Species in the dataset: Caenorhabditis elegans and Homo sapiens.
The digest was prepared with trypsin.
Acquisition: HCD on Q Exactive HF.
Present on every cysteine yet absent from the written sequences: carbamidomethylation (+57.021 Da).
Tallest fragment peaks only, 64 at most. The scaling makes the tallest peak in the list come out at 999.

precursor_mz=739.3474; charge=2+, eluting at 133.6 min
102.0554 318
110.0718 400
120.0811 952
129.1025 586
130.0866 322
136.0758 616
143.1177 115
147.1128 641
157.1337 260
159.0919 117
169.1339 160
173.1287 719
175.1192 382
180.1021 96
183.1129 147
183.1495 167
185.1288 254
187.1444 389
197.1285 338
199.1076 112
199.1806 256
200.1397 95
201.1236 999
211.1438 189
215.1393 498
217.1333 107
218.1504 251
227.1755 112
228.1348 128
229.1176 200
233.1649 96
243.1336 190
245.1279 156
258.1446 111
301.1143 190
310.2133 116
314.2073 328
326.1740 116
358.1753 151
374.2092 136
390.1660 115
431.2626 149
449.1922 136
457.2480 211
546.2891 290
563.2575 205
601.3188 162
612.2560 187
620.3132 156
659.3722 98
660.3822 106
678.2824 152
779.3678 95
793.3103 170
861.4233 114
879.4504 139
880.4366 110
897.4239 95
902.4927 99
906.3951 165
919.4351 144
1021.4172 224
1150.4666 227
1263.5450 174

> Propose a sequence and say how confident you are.
LTLEDLDDSWDR (high)

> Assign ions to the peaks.
215.14 b2+ | 187.14 a2+ | 175.12 y1+ | 197.13 b2-H2O+ | 102.06 immonium E | 1150.47 y9+ | 1021.42 y8+ | 563.26 y4+ | 1263.55 y10+ | 793.31 y6+ | 906.40 y7+ | 678.28 y5+ | 159.09 immonium W | 310.21 b3-H2O+ | 897.42 b8-H2O+

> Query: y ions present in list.
y1, y4, y5, y6, y7, y8, y9 and y10.